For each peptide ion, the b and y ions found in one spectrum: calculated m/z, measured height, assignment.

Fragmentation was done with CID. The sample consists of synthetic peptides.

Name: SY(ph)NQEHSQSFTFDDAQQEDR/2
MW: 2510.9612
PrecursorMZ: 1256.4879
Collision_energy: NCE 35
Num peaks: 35
419.188 6 y3
547.247 17 y4
573.170 3 b4
675.306 7 y5
686.294 4 y11(2+)
702.213 8 b5
729.810 6 y12(2+)
746.343 100 y6
793.840 5 y13(2+)
839.272 32 b6
861.370 97 y7
919.339 1 b15(2+)
926.304 11 b7
976.397 34 y8
983.368 3 b16(2+)
1054.363 28 b8
1091.457 7 y18(2+)
1111.919 4 b18(2+)
1123.465 55 y9
1141.395 15 b9
1212.972 3 y19(2+)
1224.513 41 y10
1288.463 11 b10
1371.581 30 y11
1389.511 4 b11
1458.613 45 y12
1536.579 7 b12
1586.672 6 y13
1651.606 29 b13
1673.704 26 y14
1766.633 27 b14
1810.763 7 y15
1837.670 4 b15
1939.805 3 y16
1965.729 3 b16

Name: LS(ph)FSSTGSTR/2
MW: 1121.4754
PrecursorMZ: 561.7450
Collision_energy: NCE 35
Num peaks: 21
175.119 5 y1
261.138 2 y5(2+)
276.167 10 y2
281.090 36 b2
304.654 2 y6(2+)
348.170 2 y7(2+)
363.199 22 y3
420.220 76 y4
421.704 30 y8(2+)
428.158 10 b3
515.190 18 b4
521.268 81 y5
602.222 4 b5
608.300 79 y6
695.332 100 y7
703.270 2 b6
760.291 2 b7
842.400 82 y8
847.323 3 b8
948.371 3 b9
1009.399 17 y9

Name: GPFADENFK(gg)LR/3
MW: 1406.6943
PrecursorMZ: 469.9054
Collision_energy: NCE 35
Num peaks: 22
155.081 11 b2
175.119 6 y1
265.674 4 y3(2+)
288.203 45 y2
302.150 12 b3
339.208 20 y4(2+)
373.187 10 b4
396.230 7 y5(2+)
460.751 20 y6(2+)
488.214 17 b5
518.265 32 y7(2+)
530.341 34 y3
553.783 55 y8(2+)
560.757 3 b9(2+)
617.257 8 b6
627.317 100 y9(2+)
675.844 2 y10(2+)
677.409 10 y4
731.299 11 b7
791.452 3 y5
878.368 1 b8
920.495 1 y6

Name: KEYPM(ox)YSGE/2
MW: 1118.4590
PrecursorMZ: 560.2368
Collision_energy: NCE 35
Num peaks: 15
205.082 8 y2
258.145 4 b2
292.114 9 y3
421.208 80 b3
455.177 18 y4
458.199 4 b7(2+)
486.710 2 b8(2+)
518.261 3 b4
602.213 3 y5
665.296 24 b5
699.265 100 y6
828.360 27 b6
862.329 13 y7
915.392 24 b7
972.413 13 b8

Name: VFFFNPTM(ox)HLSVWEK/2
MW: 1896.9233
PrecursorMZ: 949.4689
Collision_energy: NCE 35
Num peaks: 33
394.213 10 b3
462.235 22 y3
523.260 4 y8(2+)
561.303 6 y4
573.784 4 y9(2+)
622.311 12 y10(2+)
625.805 2 b10(2+)
648.335 18 y5
655.324 14 b5
669.321 8 b11(2+)
679.332 16 y11(2+)
718.855 4 b12(2+)
752.377 16 b6
761.419 16 y6
811.895 4 b13(2+)
826.401 33 y13(2+)
853.424 10 b7
876.416 12 b14(2+)
898.478 14 y7
899.935 14 y14(2+)
1000.460 6 b8
1045.514 8 y8
1137.519 6 b9
1146.561 12 y9
1243.614 100 y10
1250.603 18 b10
1337.635 14 b11
1357.657 29 y11
1436.703 24 b12
1504.725 8 y12
1622.782 12 b13
1651.794 4 y13
1751.825 10 b14

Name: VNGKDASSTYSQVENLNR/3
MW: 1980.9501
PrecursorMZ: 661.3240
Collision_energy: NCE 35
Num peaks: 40
257.635 2 b5(2+)
271.140 2 b3
289.162 21 y2
336.669 1 b7(2+)
372.704 6 y6(2+)
399.235 7 b4
402.246 14 y3
430.709 2 b9(2+)
436.733 4 y7(2+)
480.249 14 y8(2+)
512.241 10 b10(2+)
514.262 8 b5
516.289 38 y4
555.757 14 b11(2+)
561.781 13 y9(2+)
585.299 17 b6
612.304 8 y10(2+)
619.786 35 b12(2+)
645.331 100 y5
669.320 13 b13(2+)
672.331 15 b7
699.336 5 y12(2+)
733.842 26 b14(2+)
734.855 12 y13(2+)
744.400 55 y6
759.363 39 b8
790.863 9 b15(2+)
792.368 5 y14(2+)
847.405 40 b16(2+)
856.416 4 y15(2+)
860.411 18 b9
872.458 15 y7
884.927 3 y16(2+)
904.427 23 b17(2+)
941.948 4 y17(2+)
959.490 20 y8
1023.474 17 b10
1110.506 5 b11
1122.554 2 y9
1238.565 3 b12

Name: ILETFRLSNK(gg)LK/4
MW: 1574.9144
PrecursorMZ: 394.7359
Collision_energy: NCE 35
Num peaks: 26
130.602 2 y2(2+)
147.113 5 y1
227.175 21 b2
251.671 1 y3(2+)
260.197 14 y2
308.692 2 y4(2+)
352.208 1 y5(2+)
356.218 3 b3
373.893 1 y8(3+)
380.721 48 b6(2+)
407.575 4 y9(3+)
408.751 1 y6(2+)
439.582 12 b10(3+)
450.589 13 y10(3+)
477.277 11 b11(3+)
480.779 1 b8(2+)
486.801 3 y7(2+)
488.284 100 y11(3+)
502.335 4 y3
537.801 3 b9(2+)
560.335 7 y8(2+)
610.859 23 y9(2+)
616.378 8 y4
658.870 2 b10(2+)
675.380 9 y10(2+)
703.410 4 y5

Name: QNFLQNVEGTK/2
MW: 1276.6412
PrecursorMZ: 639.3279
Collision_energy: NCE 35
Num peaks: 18
243.109 2 b2
305.182 8 y3
390.177 6 b3
434.225 13 y4
444.743 2 y8(2+)
503.261 5 b4
518.277 6 y9(2+)
533.293 6 y5
575.299 2 y10(2+)
631.320 100 b5
647.336 27 y6
775.394 30 y7
844.431 1 b7
888.479 18 y8
973.474 2 b8
1035.547 10 y9
1131.543 4 b10
1149.590 2 y10

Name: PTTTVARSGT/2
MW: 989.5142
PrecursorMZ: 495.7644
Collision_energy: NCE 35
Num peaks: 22
199.108 23 b2
246.132 6 y5(2+)
264.119 5 y3
295.666 2 y6(2+)
300.155 6 b3
346.190 2 y7(2+)
364.208 7 b7(2+)
396.714 2 y8(2+)
401.203 12 b4
407.725 6 b8(2+)
420.220 18 y4
436.235 11 b9(2+)
447.238 5 y9(2+)
491.257 42 y5
571.309 4 b6
590.326 42 y6
691.373 44 y7
727.410 9 b7
792.421 100 y8
814.442 2 b8
871.463 5 b9
893.469 20 y9

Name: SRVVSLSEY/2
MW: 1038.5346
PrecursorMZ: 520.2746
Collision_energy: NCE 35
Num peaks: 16
182.081 39 y1
244.140 3 b2
311.124 12 y2
343.209 4 b3
365.216 2 b7(2+)
398.156 35 y3
429.738 23 b8(2+)
442.277 48 b4
511.240 56 y4
529.309 9 b5
598.272 36 y5
642.393 57 b6
697.340 4 y6
729.425 40 b7
796.409 3 y7
858.468 100 b8

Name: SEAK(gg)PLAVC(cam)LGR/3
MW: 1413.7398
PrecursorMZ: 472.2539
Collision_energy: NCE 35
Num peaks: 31
173.116 2 y3(2+)
175.119 8 y1
217.082 23 b2
232.140 10 y2
253.131 11 y4(2+)
288.119 15 b3
302.665 28 y5(2+)
314.158 13 b5(2+)
338.184 6 y6(2+)
345.224 18 y3
370.701 13 b6(2+)
394.726 2 y7(2+)
406.219 29 b7(2+)
443.252 56 y8(2+)
455.753 51 b8(2+)
505.255 56 y4
530.257 21 b4
535.769 6 b9(2+)
564.321 12 y9(2+)
592.311 5 b10(2+)
599.840 100 y10(2+)
604.324 25 y5
620.821 3 b11(2+)
627.310 1 b5
664.361 2 y11(2+)
675.361 12 y6
740.394 6 b6
788.445 1 y7
811.431 13 b7
885.497 6 y8
910.499 4 b8